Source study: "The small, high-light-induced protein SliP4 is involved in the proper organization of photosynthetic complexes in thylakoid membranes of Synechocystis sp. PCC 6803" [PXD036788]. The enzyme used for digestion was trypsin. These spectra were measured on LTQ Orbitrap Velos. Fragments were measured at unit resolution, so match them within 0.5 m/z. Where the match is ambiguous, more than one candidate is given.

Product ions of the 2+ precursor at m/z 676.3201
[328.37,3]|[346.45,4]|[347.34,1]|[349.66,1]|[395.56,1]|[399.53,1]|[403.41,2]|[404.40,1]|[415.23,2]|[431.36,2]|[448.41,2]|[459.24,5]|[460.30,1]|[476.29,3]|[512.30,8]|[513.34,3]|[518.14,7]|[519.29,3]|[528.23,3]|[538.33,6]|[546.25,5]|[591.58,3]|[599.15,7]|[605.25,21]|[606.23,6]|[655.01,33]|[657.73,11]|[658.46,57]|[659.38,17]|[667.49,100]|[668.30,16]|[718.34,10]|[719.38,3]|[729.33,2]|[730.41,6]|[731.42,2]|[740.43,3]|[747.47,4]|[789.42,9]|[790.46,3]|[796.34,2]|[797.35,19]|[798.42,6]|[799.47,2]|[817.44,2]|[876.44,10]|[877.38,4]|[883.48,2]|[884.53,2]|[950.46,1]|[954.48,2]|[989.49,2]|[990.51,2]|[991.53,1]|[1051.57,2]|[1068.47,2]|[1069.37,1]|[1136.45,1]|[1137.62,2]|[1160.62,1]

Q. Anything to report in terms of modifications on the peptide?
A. Yes, the peptide has oxidation on M3.

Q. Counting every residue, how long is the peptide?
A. Residues: 12.

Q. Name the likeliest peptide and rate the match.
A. QSM[+15.9949]LSALSDNNR
Certainty: near certain
Other candidates: n/a

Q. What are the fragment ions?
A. b4-NH3+ 459.24, b4-NH3+ isotope 460.30, b4+ 476.29, y4+ 518.14, y4+ isotope 519.29, b5-NH3+ 546.25, y5+ 605.25, y5+ isotope 606.23, parent-H2O++ 667.49, y6+ 718.34, b7-NH3+ 730.41, b7-NH3+ isotope 731.42, b7+ 747.47, y7+ 789.42, y7+ isotope 790.46, y8+ 876.44, y8+ isotope 877.38, y9+ 989.49, y9+ isotope 990.51